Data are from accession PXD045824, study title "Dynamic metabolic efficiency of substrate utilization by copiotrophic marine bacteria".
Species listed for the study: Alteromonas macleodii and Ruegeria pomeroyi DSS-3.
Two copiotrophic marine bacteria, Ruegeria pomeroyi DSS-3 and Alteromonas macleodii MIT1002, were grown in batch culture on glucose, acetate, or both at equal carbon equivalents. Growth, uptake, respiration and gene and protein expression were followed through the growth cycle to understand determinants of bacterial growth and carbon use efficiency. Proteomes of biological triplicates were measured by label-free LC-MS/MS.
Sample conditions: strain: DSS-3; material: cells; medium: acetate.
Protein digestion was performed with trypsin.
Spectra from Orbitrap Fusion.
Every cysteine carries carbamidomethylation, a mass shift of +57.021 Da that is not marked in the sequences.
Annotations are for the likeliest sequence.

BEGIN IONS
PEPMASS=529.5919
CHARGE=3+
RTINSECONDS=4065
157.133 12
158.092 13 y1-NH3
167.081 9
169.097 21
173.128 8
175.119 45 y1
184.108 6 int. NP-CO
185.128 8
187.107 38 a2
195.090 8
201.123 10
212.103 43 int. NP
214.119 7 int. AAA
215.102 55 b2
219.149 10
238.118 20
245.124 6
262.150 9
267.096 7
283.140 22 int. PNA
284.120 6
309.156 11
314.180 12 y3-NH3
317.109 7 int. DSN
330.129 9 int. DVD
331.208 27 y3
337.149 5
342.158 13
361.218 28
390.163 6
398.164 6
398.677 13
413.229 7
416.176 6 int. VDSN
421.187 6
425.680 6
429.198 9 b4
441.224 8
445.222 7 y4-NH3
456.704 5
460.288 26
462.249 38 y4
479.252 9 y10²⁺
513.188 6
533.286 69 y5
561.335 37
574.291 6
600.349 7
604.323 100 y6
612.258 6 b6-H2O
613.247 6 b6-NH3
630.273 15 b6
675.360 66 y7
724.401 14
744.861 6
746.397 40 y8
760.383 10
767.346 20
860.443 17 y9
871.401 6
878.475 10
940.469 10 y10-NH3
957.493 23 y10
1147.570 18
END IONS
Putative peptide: VDVDSNPNAAAAMGVR, 99%
Modified residues: none; Chemical formula: C64H107N21O24S; Theoretical neutral mass: 1585.7519 Da; Matched intensity: 63%; Cleavages seen: 11 of 15; Protein match: Thioredoxin (trx, Q5LLP8); Position in protein: 57-72; Species: Ruegeria pomeroyi; Precursor neutral mass: 1585.754 Da; Residues the ladder does not order: V1-D2, V3-D4, S5-N6, G14-V15